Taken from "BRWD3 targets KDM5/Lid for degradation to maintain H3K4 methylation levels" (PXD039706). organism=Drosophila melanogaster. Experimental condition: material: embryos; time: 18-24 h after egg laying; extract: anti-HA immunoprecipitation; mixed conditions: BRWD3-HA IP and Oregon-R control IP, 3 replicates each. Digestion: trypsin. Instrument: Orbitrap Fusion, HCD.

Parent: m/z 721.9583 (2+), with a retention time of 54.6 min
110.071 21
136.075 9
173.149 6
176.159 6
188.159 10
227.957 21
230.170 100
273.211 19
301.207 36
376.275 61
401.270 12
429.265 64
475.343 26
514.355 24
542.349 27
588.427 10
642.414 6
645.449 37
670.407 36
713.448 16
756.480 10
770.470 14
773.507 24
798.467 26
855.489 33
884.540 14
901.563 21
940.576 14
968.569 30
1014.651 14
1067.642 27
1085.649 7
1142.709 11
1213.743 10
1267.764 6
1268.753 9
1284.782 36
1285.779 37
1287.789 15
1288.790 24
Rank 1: (+229.16)-AQLQQGLVK(+229.16)
Confidence in the match: 99%
Modifications: a TMT 6/10/11-plex tag on the N-terminus and a TMT 6/10/11-plex tag on K9
Elemental formula: C59[13C]8H117N15[15N]2O17
Precursor mass error: -0.1 ppm
Bond coverage: 8 of 8
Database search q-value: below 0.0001
Source protein: Clathrin heavy chain (Chc, P29742)
Location: 1115-1123
Species: Drosophila melanogaster
Observed mass: 1441.902 Da
Annotated peaks:
mz,ion
230.170,whole tag
273.211,a1
301.207,b1
376.275,y1
401.270,a2
429.265,b2
475.343,y2
514.355,a3
542.349,b3
588.427,y3
642.414,a4
645.449,y4
670.407,b4
713.448,precursor-NH3²⁺
756.480,y5-NH3
770.470,a5
773.507,y5
798.467,b5
855.489,b6
884.540,y6-NH3
901.563,y6
940.576,a7
968.569,b7
1014.651,y7
1067.642,b8
1142.709,y8